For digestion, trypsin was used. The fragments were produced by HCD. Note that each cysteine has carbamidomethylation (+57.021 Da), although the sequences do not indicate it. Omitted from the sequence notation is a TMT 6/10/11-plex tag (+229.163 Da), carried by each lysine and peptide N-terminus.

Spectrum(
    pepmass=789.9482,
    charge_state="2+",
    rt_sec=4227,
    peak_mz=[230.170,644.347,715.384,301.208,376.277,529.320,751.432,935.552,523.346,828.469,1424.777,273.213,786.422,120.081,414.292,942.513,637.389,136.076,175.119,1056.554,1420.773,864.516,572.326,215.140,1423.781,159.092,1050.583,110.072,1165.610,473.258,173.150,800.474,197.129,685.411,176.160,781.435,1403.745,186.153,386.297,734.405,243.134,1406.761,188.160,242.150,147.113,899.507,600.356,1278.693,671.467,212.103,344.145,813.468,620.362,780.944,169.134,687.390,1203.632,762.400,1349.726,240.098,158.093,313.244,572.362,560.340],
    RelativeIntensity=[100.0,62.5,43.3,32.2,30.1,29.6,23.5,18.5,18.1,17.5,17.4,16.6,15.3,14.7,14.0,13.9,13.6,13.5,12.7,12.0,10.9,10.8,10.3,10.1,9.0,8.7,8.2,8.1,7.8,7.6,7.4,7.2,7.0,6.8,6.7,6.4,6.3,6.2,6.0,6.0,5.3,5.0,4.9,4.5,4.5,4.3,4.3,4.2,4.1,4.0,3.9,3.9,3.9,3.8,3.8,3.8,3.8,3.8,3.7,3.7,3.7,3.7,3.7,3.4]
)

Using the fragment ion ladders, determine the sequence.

The 2+ precursor at m/z 789.9482 corresponds to a neutral mass of 1577.882 Da.

From a start of water plus a proton (19.018), the y ions read from the C-terminal end:
y1 376.277: +357.259 = K(+229.16)
y2 523.346: +147.069 = F
y3 637.389: +114.043 = N
y4 751.432: +114.043 = N
y5 864.516: +113.084 = L/I
y6 935.552: +71.036 = A
y7 1050.583: +115.031 = D
y8 1165.610: +115.027 = D
y9 1278.693: +113.083 = L/I
Mass difference, last y ion to MH+: 300.20 = A with the terminal +229.16

b series, N-terminal residue first, counted from a proton (1.007):
b1 301.208: +300.201 = A with the terminal +229.16
b2 414.292: +113.084 = L/I
b3 529.320: +115.028 = D
b4 644.347: +115.027 = D
b5 715.384: +71.037 = A
b6 828.469: +113.085 = L/I
b7 942.513: +114.044 = N
b8 1056.554: +114.041 = N
b9 1203.632: +147.078 = F
Delta mass, final b ion to full peptide (MH+ minus water): 357.25 = K(+229.16)

The assignment is ALDDAINNFK, and calculation gives its mass as 1577.882 Da. The ladders do not distinguish L from I.

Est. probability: 99%
Peak identities: intact tag 230.170 | b4 644.347 | b5 715.384 | b1 301.208 | y1 376.277 | b3 529.320 | y4 751.432 | y6 935.552 | y2 523.346 | b6 828.469 | a1 273.213 | F immonium 120.081 | b2 414.292 | b7 942.513 | y3 637.389 | b8 1056.554 | y5 864.516 | y7 1050.583 | y8 1165.610 | a6 800.474 | p-NH3^2 781.435 | a2 386.297 | y4-NH3 734.405 | y9 1278.693 | int. LDD 344.145 | y3-NH3 620.362 | p-H2O^2 780.944 | a5 687.390 | b9 1203.632